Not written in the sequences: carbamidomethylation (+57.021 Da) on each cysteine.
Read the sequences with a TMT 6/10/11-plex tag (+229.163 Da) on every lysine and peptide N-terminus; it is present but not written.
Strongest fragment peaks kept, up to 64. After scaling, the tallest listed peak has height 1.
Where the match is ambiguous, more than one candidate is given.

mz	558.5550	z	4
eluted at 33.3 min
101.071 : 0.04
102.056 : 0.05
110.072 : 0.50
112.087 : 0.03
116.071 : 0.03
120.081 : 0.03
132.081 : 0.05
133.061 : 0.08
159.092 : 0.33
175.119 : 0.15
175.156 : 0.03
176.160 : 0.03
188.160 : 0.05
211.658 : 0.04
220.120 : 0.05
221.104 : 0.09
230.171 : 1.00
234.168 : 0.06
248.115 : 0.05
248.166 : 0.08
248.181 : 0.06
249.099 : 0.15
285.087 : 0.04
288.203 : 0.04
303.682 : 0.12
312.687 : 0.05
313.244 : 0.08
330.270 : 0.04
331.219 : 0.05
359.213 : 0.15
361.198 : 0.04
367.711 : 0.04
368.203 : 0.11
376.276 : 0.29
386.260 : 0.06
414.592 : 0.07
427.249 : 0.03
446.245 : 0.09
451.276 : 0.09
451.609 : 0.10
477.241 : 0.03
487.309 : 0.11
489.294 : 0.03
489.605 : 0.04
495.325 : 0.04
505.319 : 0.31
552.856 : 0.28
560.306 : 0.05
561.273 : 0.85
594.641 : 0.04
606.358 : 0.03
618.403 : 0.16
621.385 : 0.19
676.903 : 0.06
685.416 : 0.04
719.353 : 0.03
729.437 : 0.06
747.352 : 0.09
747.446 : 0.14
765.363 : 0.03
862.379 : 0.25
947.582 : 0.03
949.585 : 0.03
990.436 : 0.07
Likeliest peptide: ESDWN[Deamidated]QHKELEK
Est. probability: 98%
Monoisotopic mass: 2230.1838 Da; Share of listed intensity explained: 71%; Precursor neutral mass: 2230.191 Da; Residues the ladder does not order: none
Fragment matches: tag ion = 230.171, b3 = 561.273, imm(H) = 110.072, imm(W) = 159.092, y2 = 505.319, y1 = 376.276, y5 2+ = 552.856, b5 = 862.379, y6 2+ = 621.385, y3 = 618.403, b1 = 359.213, y4 = 747.446, y2-H2O = 487.309, b4 = 747.352, b2 = 446.245, b6 = 990.436, y6 3+ = 414.592, y7-NH3 2+ = 676.903, y4-H2O = 729.437, a1 = 331.219, imm(E) = 102.056, imm(Q) = 101.071, y7 2+ = 685.416, int(HK) = 495.325, a4 = 719.353

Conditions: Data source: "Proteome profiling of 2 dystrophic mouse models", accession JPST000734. Sample: Mus musculus. Recorded for this sample: strain: C57BL/6 background; material: tibialis anterior muscle; health: mixed: healthy and Duchenne muscular dystrophy models; time: 16 weeks of age; multiplexed genotypes: wild type, mdx, mdx52 (3 mice each); fraction: IEF fraction 44. Proteins were subjected to digestion with trypsin. The instrument was Q Exactive, and the fragmentation method was HCD.